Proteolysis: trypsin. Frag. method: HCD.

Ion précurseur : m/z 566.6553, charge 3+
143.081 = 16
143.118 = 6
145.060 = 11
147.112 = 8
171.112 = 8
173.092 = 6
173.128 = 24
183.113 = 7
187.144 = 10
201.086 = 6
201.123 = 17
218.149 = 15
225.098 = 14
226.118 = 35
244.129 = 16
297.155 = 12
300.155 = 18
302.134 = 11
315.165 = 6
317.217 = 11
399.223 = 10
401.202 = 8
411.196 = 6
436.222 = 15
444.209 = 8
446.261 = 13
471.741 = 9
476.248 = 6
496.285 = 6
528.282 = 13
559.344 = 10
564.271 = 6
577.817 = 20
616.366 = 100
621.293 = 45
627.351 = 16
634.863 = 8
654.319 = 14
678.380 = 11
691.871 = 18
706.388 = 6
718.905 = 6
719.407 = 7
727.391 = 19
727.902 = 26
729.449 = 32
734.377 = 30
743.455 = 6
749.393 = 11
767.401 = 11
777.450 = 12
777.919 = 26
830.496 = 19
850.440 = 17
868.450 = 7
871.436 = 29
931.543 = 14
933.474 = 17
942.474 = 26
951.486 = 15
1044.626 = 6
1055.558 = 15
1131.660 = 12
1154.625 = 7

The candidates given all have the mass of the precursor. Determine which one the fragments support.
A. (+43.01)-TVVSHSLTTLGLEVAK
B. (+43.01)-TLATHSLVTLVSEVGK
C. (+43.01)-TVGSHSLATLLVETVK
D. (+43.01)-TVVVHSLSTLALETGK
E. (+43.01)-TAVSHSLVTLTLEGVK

A.

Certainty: 99%
Annotation:
  616.366 y6+
  226.118 b2-H2O+
  729.449 y7+
  830.496 y8+
  300.155 int GLE
  850.440 b8-H2O+
  201.123 y2-NH3+
  244.129 b2+
  951.486 b9-H2O+
  218.149 y2+
  931.543 y9+
  654.319 b6+
  225.098 int SH
  446.261 y4+
  777.450 y15++
  1131.660 y11+
  749.393 b7-H2O+
  767.401 b7+
  678.380 y13++
  317.217 y3+
  145.060 b1+
  559.344 y5+
  399.223 int GLEV
  634.863 y12++
  171.112 int LG
  147.112 y1+
  868.450 b8+
  719.407 y14-H2O++ isotope
  718.905 y14-H2O++
  476.248 b9-H2O++
  1044.626 y10+
  143.118 int LG-CO
  411.196 int VSHS